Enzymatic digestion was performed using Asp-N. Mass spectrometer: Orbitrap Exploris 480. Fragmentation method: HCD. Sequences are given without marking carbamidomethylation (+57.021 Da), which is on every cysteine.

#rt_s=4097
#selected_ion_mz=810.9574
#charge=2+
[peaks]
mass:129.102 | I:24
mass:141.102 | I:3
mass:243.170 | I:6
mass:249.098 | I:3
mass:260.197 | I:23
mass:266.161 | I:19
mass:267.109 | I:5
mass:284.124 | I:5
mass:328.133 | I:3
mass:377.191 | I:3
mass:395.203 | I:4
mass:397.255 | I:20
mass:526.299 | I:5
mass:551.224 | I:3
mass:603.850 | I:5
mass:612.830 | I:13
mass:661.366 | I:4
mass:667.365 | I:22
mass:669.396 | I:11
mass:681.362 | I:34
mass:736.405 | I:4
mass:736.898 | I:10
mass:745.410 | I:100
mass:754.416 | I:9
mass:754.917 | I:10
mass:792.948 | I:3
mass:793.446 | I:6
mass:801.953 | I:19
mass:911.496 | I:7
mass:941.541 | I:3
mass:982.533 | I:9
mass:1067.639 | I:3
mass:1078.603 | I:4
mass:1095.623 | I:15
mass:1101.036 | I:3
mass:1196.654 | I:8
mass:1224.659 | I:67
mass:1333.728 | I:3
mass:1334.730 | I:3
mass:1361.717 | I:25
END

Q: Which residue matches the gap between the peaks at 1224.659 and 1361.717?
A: The interval measures 137.058 and matches histidine (H), residue mass 137.059.

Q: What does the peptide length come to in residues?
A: The peptide is 14 residues long.

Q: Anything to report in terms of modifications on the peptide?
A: No.

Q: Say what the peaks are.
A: 260.197 y2; 397.255 y3; 526.299 y4; 669.396 y11(2+); 284.124 b3; 911.496 b8; 982.533 b9; 1095.623 b10; 1224.659 b11; 612.830 b11(2+); 1361.717 b12; 681.362 b12(2+); 745.410 b13(2+); 243.170 y2-17; 736.405 b13-18(2+); 736.898 b13-17(2+); 141.102 a2; 1333.728 a12; 801.953 parent-18(2+); 249.098 int(EH-18); 266.161 int(HK); 267.109 int(EH); 377.191 int(EHK-18); 395.203 int(EHK); 1334.730 a12 iso1

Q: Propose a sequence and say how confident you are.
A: PADKTRLEALEHKL
Confidence: 99%
Also possible: none found

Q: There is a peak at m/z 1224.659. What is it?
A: That's b11 at m/z 1224.659, in other words the first 11 residues (PADKTRLEALE), charge 1+.

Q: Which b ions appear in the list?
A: b3, b8, b9, b10, b11, b12 and b13.

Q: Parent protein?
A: Enhancer of mRNA-decapping protein 4 isoform X1 (LOC113501101, A0A7E5WB31), residues 922 to 935.